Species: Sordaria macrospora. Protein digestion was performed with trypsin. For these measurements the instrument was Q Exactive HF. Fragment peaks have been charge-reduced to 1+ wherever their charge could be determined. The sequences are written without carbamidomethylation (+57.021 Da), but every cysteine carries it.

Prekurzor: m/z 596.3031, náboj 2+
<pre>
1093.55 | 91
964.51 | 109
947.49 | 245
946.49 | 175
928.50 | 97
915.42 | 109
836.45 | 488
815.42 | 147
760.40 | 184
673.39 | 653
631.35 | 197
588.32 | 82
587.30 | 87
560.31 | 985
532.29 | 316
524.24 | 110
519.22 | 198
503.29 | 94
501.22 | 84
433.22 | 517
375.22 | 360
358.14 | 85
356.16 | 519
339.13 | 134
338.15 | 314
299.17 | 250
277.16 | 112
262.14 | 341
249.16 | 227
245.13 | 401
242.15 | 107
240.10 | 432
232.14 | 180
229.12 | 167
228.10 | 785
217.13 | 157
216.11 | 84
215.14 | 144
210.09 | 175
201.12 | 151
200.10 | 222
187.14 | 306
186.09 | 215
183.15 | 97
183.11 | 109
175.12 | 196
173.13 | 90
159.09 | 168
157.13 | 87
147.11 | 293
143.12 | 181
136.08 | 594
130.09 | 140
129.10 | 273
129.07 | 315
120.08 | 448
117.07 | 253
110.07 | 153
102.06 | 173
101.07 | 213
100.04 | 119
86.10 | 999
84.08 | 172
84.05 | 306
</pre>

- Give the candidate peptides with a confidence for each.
  [Formyl]-AQQYIGQLDK, highly likely

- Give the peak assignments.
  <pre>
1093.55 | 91 [?]
964.51 | 109 [y8+]
947.49 | 245 [y8-NH3+]
946.49 | 175 [y8-H2O+]
928.50 | 97 [?]
915.42 | 109 [?]
836.45 | 488 [y7+]
815.42 | 147 [?]
760.40 | 184 [?]
673.39 | 653 [y6+]
631.35 | 197 [?]
588.32 | 82 [?]
587.30 | 87 [precursor-H2O++]
560.31 | 985 [y5+]
532.29 | 316 [?]
524.24 | 110 [?]
519.22 | 198 [b4+]
503.29 | 94 [y4+]
501.22 | 84 [b4-H2O+]
433.22 | 517 [?]
375.22 | 360 [y3+]
358.14 | 85 [?]
356.16 | 519 [b3+]
339.13 | 134 [b3-NH3+]
338.15 | 314 [b3-H2O+]
299.17 | 250 [int IGQ]
277.16 | 112 [int YI]
262.14 | 341 [y2+]
249.16 | 227 [int YI-CO]
245.13 | 401 [?]
242.15 | 107 [int QL]
240.10 | 432 [?]
232.14 | 180 [?]
229.12 | 167 [int LD]
228.10 | 785 [b2+]
217.13 | 157 [?]
216.11 | 84 [?]
215.14 | 144 [?]
210.09 | 175 [b2-H2O+]
201.12 | 151 [int LD-CO]
200.10 | 222 [a2+]
187.14 | 306 [?]
186.09 | 215 [int GQ]
183.15 | 97 [?]
183.11 | 109 [?]
175.12 | 196 [?]
173.13 | 90 [?]
159.09 | 168 [?]
157.13 | 87 [?]
147.11 | 293 [y1+]
143.12 | 181 [?]
136.08 | 594 [immonium Y]
130.09 | 140 [y1-NH3+]
129.10 | 273 [y1-H2O+]
129.07 | 315 [?]
120.08 | 448 [?]
117.07 | 253 [?]
110.07 | 153 [?]
102.06 | 173 [?]
101.07 | 213 [immonium Q]
100.04 | 119 [b1+]
86.10 | 999 [immonium L/I]
84.08 | 172 [immonium K-NH3]
84.05 | 306 [immonium Q-NH3]
</pre>

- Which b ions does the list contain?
  b1, b2, b3 and b4.

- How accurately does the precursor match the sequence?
  Calculation gives m/z 596.3039, hence an error of -1.3 ppm.

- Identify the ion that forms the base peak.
  m/z 86.10 is assigned as immonium L/I, that is, the immonium ion of leucine or isoleucine.

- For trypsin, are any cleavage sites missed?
  Missed cleavages: none.